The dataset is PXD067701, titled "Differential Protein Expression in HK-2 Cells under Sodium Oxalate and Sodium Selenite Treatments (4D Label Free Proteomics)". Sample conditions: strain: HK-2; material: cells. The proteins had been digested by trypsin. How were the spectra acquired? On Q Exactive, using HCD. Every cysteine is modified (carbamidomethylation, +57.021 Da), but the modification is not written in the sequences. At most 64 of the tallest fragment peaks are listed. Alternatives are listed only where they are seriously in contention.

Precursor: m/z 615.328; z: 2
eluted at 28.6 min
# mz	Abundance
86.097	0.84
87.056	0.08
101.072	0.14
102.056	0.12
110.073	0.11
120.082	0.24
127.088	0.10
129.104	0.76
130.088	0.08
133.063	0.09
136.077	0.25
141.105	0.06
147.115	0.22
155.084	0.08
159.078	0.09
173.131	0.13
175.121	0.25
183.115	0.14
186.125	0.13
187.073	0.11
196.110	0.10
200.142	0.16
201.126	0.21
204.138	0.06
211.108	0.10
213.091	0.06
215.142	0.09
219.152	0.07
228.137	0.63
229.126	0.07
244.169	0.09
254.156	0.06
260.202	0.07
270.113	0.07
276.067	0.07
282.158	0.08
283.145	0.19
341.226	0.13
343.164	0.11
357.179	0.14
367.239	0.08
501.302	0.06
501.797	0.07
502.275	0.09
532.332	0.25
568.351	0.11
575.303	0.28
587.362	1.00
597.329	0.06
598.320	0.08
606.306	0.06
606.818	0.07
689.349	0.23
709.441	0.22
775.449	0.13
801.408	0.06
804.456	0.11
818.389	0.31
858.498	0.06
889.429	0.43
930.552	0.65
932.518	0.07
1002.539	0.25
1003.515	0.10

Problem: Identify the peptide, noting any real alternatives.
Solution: LNLAENPAMTR
Reliability: 0.99

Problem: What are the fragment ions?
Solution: 175.12 y1, 575.30 y5, 689.35 y6, 818.39 y7, 889.43 y8, 228.14 b2, 341.23 b3, 211.11 b2-17, 200.14 a2, 606.82 p-17(2+), 283.15 NPA internal, 86.10 imm. L/I, 87.06 imm. N, 102.06 imm. E